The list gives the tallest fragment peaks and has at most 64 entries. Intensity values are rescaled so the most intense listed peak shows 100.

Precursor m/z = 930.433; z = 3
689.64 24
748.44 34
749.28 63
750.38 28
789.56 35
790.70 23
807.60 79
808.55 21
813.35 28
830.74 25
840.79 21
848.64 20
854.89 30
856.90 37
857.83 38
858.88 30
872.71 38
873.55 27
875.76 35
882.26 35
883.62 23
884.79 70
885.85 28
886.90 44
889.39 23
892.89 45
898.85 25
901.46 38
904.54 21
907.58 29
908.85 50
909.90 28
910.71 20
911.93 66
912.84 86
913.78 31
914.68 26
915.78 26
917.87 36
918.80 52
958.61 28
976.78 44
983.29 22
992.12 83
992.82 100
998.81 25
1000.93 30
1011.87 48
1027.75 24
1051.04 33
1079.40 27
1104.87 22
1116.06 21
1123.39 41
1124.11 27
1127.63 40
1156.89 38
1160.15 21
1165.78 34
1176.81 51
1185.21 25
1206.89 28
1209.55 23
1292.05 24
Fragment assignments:
- y_7, 689.64
- y_8, 875.76
- y_11, 1176.81
- y_14++, 813.35
- y_15++, 886.90
- y_18++, 992.12
- b_9, 904.54
- b_19++, 1051.04
- b_8 or b_15++, 807.60
- b_12 or b_22++, 1165.78
Plausible peptides:
* LTGTDVGYPGGFWFDPFGWGTASPEK (prob. 90%)
PTMs: none; Chemical formula: C133H177N29O38; Explained intensity: 19%; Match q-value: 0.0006; Stretches of unproven order: L1-Y8, W13-D15, P16-G18, G20-K26

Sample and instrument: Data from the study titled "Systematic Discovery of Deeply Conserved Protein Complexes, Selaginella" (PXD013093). The analysed material came from Selaginella moellendorffii. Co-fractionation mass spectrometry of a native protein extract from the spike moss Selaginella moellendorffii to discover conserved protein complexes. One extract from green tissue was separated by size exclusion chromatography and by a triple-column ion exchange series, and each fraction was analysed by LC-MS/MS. The sample: run type: fraction series; material: green tissue; extract: native protein extract, size exclusion chromatography; fraction: SEC fraction 23. The enzyme used for digestion was trypsin. Instrument | Orbitrap Fusion Lumos. Fragments were measured at unit resolution, so match them within 0.5 m/z.